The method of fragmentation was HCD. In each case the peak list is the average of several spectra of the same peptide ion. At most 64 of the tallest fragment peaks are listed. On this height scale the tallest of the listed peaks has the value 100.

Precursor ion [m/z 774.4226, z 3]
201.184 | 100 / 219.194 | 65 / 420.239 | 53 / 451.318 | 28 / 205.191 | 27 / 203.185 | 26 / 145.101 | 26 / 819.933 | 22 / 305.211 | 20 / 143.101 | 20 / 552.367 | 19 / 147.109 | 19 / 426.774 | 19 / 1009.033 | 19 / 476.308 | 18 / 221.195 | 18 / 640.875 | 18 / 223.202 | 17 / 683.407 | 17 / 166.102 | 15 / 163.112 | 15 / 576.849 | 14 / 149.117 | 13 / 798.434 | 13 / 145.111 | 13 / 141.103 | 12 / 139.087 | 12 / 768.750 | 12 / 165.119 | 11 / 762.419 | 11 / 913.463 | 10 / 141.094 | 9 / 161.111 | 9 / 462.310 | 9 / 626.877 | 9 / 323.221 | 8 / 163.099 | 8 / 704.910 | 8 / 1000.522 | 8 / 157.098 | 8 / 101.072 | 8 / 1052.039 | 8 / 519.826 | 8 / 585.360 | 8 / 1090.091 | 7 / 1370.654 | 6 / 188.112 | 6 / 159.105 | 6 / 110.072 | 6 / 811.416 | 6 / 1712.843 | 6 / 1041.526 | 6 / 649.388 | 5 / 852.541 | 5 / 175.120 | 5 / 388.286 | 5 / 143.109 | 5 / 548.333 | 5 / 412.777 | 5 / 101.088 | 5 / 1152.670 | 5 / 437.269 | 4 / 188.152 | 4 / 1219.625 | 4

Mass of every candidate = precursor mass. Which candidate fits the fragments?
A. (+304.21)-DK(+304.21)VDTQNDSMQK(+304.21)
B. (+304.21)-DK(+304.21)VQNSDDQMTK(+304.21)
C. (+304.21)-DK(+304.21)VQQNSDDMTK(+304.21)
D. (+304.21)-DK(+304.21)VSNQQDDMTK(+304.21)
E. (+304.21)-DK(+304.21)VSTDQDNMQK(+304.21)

Selected: D, (+304.21)-DK(+304.21)VSNQQDDMTK(+304.21).

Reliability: secure
Fragment ions:
- 451.318: y1
- 552.367: y2
- 683.407: y3
- 798.434: y4
- 913.463: y5
- 1041.526: y6
- 1370.654: y9
- 420.239: b1
- 852.541: b2
- 426.774: b2++
- 476.308: b3++
- 519.826: b4++
- 576.849: b5++
- 640.875: b6++
- 704.910: b7++
- 762.419: b8++
- 819.933: b9++
- 811.416: b9-NH3++
- 768.750: prec-NH3+++
- 101.072: Q immonium
- 305.211: cleaved tag